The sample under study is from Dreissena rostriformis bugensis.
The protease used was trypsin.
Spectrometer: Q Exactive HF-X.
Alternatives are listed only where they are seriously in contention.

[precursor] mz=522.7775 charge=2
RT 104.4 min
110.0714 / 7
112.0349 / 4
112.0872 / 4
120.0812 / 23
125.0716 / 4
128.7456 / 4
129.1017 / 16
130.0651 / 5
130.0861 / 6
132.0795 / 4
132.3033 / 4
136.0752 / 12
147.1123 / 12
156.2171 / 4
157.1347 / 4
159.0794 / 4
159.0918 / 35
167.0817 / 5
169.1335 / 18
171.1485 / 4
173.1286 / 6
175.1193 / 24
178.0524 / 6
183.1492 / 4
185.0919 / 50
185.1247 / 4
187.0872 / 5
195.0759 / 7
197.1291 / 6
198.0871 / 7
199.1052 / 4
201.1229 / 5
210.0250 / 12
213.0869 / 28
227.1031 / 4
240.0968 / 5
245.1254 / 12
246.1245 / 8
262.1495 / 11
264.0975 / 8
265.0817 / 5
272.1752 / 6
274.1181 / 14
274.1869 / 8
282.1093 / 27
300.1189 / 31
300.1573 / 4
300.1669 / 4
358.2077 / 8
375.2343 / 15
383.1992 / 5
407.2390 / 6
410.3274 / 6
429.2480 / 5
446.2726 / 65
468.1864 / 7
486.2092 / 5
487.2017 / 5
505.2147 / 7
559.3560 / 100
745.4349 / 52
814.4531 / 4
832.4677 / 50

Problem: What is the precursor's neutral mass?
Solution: 1043.540 Da. Working: subtract the proton mass 1.00728 from the m/z, then multiply by 2.

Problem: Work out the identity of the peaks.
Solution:
y1 +R: 175.1193
y2 +S: 262.1495
y3 +L: 375.2343
y4 +A: 446.2726
y5 +L: 559.3560
y6 +W: 745.4349
y7 +S: 832.4677
b2 +DP: 213.0869
b3 +S: 300.1189
y2-NH3: 245.1254
y3-NH3: 358.2077
y4-NH3: 429.2480
y7-H2O: 814.4531
b2-H2O: 195.0759
b3-H2O: 282.1093
b4-H2O: 468.1864
a2: 185.0919
internal-LS-CO: 173.1286
internal-LS: 201.1229
internal-SW-CO: 246.1245
internal-SW: 274.1181
imm. R-NH3: 112.0872
imm. W: 159.0918

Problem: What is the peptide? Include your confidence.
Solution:
1. DPSWLALSR [very high]

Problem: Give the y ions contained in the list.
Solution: y1, y2, y3, y4, y5, y6 and y7.

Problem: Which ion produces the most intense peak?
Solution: At m/z 559.3560 the ion is y5, which denotes the last 5 residues (LALSR), charge 1+.